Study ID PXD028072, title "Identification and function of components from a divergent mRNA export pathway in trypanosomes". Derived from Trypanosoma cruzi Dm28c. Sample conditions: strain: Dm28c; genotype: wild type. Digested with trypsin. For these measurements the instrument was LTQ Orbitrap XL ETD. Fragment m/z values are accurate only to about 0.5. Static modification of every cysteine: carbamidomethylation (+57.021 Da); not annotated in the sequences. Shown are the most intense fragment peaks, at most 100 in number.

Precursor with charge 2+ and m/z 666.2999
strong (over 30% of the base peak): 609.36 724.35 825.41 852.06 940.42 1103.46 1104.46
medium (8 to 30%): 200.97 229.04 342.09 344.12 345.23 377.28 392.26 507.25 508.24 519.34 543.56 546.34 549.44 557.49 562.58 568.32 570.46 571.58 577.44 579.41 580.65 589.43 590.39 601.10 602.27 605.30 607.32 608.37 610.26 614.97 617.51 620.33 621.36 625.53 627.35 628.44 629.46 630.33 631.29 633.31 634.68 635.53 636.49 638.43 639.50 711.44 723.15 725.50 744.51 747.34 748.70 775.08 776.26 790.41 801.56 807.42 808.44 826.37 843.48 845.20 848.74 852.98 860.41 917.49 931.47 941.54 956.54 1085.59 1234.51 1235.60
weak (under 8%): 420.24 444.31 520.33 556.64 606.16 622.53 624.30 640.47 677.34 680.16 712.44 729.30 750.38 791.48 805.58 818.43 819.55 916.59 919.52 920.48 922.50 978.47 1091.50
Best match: PMYDTDTYIGR
Assignment confidence: 0.99
Other candidates: nothing close
Modified residues: none | Formula: C58H86N14O20S | Monoisotopic mass: 1330.5864 Da | Backbone bonds with an ion: 8 of 10 | Protein match: Tricarboxylate carrier (TCDM_06214, V5BCG0) | Protein positions: 12-22 | Stretches of unproven order: I9-R11
What each peak is:
345.23,y(3)
508.24,y(4)
609.36,y(5)
724.35,y(6)
825.41,y(7)
940.42,y(8)
1103.46,y(9)
1234.51,y(10)
229.04,b(2)
392.26,b(3)
507.25,b(4)
723.15,b(6)
807.42,y(7)-H2O
922.50,y(8)-H2O
610.26,y(5) iso1
725.50,y(6) iso1
826.37,y(7) iso1
941.54,y(8) iso1
1104.46,y(9) iso1
1235.60,y(10) iso1